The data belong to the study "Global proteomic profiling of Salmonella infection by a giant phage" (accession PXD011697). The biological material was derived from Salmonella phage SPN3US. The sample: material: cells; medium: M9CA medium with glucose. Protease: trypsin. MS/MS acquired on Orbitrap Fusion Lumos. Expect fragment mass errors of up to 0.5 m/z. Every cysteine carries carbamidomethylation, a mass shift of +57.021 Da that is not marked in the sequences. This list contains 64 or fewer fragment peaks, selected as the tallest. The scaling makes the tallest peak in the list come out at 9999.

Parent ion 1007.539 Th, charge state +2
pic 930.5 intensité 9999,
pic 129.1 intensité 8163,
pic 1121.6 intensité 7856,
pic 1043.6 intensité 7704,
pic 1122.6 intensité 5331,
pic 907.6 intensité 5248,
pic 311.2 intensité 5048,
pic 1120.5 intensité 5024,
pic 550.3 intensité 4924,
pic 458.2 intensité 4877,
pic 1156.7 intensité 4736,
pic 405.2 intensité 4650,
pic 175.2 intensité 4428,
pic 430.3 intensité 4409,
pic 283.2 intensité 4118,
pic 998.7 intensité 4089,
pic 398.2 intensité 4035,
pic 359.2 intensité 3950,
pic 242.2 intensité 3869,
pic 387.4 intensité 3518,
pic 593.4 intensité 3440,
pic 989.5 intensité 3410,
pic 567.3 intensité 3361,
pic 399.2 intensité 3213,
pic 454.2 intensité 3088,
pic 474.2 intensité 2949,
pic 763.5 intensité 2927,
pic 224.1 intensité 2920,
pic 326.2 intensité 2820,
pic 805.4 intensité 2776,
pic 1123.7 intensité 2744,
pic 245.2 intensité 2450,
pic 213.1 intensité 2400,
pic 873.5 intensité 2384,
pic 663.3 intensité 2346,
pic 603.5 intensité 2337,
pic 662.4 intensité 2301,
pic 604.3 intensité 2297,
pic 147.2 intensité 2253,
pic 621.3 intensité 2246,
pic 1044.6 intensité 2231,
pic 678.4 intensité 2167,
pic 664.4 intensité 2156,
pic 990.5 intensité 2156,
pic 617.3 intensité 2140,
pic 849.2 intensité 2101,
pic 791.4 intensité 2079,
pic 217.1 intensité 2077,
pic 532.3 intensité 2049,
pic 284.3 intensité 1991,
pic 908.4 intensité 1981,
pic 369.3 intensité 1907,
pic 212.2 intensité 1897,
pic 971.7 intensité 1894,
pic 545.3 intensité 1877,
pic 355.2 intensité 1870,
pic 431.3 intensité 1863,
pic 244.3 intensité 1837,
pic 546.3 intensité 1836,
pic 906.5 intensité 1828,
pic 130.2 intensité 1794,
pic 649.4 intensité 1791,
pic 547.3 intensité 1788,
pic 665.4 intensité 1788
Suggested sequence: [Acetyl]-AKYPDLQIIGGNVATGAGAR
Confidence: 0.75
Not ruled out: something unlisted, 0.25
Neutral mass: 2013.063 Da
Ion assignments: 930.5: y11, 1043.6: y12, 1156.7: y13, 405.2: b3, 175.2: y1, 998.7: parent-18(2+), 242.2: b2, 474.2: a4, 224.1: b2-18, 805.4: y17(2+), 873.5: y10, 603.5: y7, 1044.6: y12 13C, 617.3: b5, 532.3: y6, 971.7: b8, 431.3: y5